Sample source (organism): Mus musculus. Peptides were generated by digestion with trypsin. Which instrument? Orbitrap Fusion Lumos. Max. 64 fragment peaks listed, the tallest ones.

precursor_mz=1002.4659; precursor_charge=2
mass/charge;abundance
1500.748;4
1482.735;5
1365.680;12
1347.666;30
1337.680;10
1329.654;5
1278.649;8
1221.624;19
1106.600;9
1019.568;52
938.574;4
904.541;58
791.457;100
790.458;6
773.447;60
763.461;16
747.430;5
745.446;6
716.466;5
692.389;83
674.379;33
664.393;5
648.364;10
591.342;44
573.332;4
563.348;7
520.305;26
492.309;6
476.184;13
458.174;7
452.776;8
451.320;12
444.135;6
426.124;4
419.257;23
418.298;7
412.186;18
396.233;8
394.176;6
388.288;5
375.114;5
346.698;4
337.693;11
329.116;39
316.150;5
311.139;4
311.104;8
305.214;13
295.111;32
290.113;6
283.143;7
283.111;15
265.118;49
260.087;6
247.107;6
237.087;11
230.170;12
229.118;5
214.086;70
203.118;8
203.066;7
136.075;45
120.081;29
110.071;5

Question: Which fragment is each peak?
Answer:
mz,ion
120.081,imm F
136.075,imm Y
203.066,internal DS
229.118,internal LD
260.087,internal SDG
265.118,y2-CH4SO
283.143,internal YF-CO
295.111,internal FM(+15.99)
305.214,cleaved tag
311.104,y2-H2O
311.139,internal YF
316.150,internal LDS
329.116,y2
375.114,internal DSDG
412.186,y3-CH4SO
419.257,b1
458.174,y3-H2O
476.184,y3
492.309,a2
520.305,b2
563.348,a3
573.332,b3-H2O
591.342,b3
664.393,a4
674.379,b4-H2O
692.389,b4
763.461,a5
773.447,b5-H2O
791.457,b5
904.541,b6
1019.568,b7
1106.600,b8
1221.624,b9
1278.649,b10
1337.680,a11
1347.666,b11-H2O
1365.680,b11

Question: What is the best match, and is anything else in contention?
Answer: (+304.21)-NTATVLDSDGSYFM(+15.99)Y (prob. 99%)

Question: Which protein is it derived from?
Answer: Ig gamma-2A chain C region secreted form (P01864), residues 281 to 295 (not unique: other genes encoding it, 4).

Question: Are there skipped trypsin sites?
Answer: Missed sites: 0.

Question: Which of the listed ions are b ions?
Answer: b1, b2, b3, b4, b5, b6, b7, b8, b9, b10 and b11.

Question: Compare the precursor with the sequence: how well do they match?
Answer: The theoretical m/z is 1002.4650, which gives an error of +0.9 ppm.